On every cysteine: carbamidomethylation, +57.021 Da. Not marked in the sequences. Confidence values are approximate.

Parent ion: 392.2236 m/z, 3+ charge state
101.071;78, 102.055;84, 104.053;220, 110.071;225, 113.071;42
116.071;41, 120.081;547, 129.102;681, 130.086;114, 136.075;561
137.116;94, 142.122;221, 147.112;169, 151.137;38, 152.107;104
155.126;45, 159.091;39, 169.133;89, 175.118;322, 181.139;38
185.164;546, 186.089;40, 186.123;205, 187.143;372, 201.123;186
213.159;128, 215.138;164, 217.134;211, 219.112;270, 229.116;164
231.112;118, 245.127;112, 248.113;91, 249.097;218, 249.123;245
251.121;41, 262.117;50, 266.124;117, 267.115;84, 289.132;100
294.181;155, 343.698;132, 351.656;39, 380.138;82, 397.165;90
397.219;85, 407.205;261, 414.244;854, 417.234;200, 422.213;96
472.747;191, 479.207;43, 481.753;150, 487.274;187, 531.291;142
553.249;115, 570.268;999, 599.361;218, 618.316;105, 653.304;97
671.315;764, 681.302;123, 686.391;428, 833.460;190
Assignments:
* 175.12 = y1
* 414.24 = y4
* 599.36 = y6
* 686.39 = y7
* 343.70 = y7^2
* 833.46 = y8
* 417.23 = y8^2
* 481.75 = y9^2
* 531.29 = y10^2
* 213.16 = b2
* 397.22 = y4-17
* 472.75 = y9-18^2
* 185.16 = a2
* 102.06 = E immonium
* 120.08 = F immonium
Ranked matches:
* IVEFSGKPAAR, near certain
Modified residues: none
Mass error: -1.4 ppm
Bond coverage: 7 of 10
Residues the ladder does not order: G6-K7, P8-A10

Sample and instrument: Sample origin: Homo sapiens. Experimental condition: material: cultured cells; method: SILAC triplex (light, medium, heavy), Q Exactive HCD DDA; mixed cell types: embryonic stem cells, embryonic stem cell-derived MSC, bone marrow-derived MSC; extract: chromatin-bound protein fraction; fraction: 12. Fragmentation technique: HCD.